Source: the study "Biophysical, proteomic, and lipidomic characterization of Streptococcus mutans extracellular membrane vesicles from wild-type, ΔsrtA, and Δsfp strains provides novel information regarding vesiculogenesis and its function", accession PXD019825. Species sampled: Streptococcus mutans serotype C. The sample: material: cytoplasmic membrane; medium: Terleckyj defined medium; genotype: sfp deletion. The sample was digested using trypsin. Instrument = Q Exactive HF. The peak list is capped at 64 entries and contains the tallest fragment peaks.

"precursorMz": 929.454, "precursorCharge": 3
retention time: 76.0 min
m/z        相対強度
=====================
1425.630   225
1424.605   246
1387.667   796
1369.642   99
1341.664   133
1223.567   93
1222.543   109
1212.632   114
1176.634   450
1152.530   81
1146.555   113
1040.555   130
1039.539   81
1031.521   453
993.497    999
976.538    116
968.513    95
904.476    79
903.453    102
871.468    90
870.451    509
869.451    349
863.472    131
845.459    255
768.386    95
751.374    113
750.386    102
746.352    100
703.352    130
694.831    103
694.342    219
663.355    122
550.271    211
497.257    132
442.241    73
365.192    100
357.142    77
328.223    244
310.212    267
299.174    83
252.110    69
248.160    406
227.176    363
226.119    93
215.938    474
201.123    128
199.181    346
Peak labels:
| m/z | ion |
|---|---|
| 248.160 | y2+ +TK |
| 768.386 | y6+ |
| 993.497 | y8+ +PQ |
| 497.257 | y8++ |
| 299.174 | b3+ +NAI |
| 550.271 | b5+ +NH |
| 663.355 | b6+ +L |
| 750.386 | b7+ +S |
| 863.472 | b8+ +I |
| 1176.634 | b11+ +LEA |
| 845.459 | b8-H2O+ |
| 365.192 | int. INH |
Match: NAINHLSILEAWSDNDPQYNKDTK
Confidence: good
Elemental formula: C121H184N34O42 | Matched intensity: 31% | Bonds covered: 9 of 23 | Species: Streptococcus mutans | Precursor neutral mass: 2785.340 Da | Order not fixed by the main ion series: N1-I3, N4-H5, L9-A11, W12-D16, P17-Q18, Y19-D22, T23-K24